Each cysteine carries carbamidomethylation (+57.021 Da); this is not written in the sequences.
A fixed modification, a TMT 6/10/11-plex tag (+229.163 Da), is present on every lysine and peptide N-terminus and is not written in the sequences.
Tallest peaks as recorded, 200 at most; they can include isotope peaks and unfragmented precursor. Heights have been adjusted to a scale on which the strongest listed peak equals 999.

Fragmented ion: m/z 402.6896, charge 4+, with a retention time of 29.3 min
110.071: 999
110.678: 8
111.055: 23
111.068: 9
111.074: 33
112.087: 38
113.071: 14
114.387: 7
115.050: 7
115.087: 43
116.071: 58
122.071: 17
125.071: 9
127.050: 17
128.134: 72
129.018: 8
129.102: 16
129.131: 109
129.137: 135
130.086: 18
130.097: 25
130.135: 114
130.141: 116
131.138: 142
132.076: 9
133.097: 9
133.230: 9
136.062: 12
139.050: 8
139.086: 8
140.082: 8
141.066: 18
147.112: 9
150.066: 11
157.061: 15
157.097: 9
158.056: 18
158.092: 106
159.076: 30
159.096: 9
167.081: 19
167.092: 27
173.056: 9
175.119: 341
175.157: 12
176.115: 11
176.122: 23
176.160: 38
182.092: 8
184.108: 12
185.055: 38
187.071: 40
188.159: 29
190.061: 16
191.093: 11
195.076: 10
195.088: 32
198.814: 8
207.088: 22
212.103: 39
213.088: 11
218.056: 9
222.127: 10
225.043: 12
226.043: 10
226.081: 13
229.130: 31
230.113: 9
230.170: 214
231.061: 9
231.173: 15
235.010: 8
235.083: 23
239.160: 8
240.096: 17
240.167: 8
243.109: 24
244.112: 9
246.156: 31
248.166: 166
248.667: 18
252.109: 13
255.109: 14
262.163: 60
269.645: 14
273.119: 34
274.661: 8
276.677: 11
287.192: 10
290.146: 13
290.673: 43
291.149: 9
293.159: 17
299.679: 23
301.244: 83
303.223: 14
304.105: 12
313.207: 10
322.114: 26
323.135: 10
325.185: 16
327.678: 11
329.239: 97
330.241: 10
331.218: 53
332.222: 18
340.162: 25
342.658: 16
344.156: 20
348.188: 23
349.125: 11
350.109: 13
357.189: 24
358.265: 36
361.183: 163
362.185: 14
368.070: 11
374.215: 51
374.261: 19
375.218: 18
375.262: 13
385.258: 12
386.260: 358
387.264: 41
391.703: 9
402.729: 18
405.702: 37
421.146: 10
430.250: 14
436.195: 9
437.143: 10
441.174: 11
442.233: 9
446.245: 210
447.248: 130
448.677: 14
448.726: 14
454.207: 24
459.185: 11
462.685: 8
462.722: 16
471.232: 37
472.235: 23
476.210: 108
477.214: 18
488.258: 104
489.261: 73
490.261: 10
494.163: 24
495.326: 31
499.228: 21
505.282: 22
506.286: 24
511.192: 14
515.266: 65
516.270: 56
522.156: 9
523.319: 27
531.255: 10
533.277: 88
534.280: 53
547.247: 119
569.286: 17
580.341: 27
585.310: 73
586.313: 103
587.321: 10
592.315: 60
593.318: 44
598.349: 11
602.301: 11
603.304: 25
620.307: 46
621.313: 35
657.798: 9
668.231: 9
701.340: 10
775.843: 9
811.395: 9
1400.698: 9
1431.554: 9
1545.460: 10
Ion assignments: 175.119 y1 +R, 290.146 y2 +D, 361.183 y3 +A, 476.210 y4 +D, 547.247 y5 +A, 342.658 y6 2+ +H, 329.239 b1 +V, 386.260 b2 +G, 523.319 b3 +H, 262.163 b3 2+, 580.341 b4 +G, 290.673 b4 2+, 348.188 b5 2+ +N(deam), 405.702 b6 2+ +D, 462.722 b7 2+ +N, 531.255 b8 2+ +H, 158.092 y1-NH3, 273.119 y2-NH3, 344.156 y3-NH3, 459.185 y4-NH3, 448.677 y8-NH3 2+, 454.207 b7-NH3 2+, 301.244 a1, 358.265 a2, 495.326 a3, 159.076 internal AD-CO, 167.092 internal GH-CO, 173.056 internal GN(deam), 187.071 internal AD, 195.088 internal GH, 231.061 internal N(deam)D, 252.109 internal NH, 110.071 H immonium, 112.087 R-NH3 immonium, 230.170 cleaved tag, 128.134 tag reporter, 129.131 tag reporter, 129.137 tag reporter, 130.135 tag reporter, 130.141 tag reporter, 131.138 tag reporter, 159.096 y1-NH3 13C, 176.122 y1 13C, 231.173 cleaved tag 13C, 330.241 b1 13C, 362.185 y3 13C, 387.264 b2 13C, 477.214 y4 13C
Best hit: VGHGN(deam)DNHADADR (confidence 85%); VGHGNDN(deam)HADADR (confidence 15%)
Calculated mass: 1606.7287 Da
Precursor mass error: +0.4 ppm
Matched intensity: 56%
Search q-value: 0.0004
From protein: Phosphatidylinositol-3-phosphate phosphatase MTMR1 (MTMR1, Q13613)
Protein positions: 485-497
Species: Homo sapiens
Stretches of unproven order: none

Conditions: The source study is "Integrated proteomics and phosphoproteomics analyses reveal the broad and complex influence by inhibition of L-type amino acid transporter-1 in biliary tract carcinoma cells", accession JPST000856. The sample was sourced from Homo sapiens. Sample details: strain: KKU-100; material: biliary tract cancer cells; extract: whole proteome. The peptides result from digestion with trypsin. These spectra were measured on Q Exactive.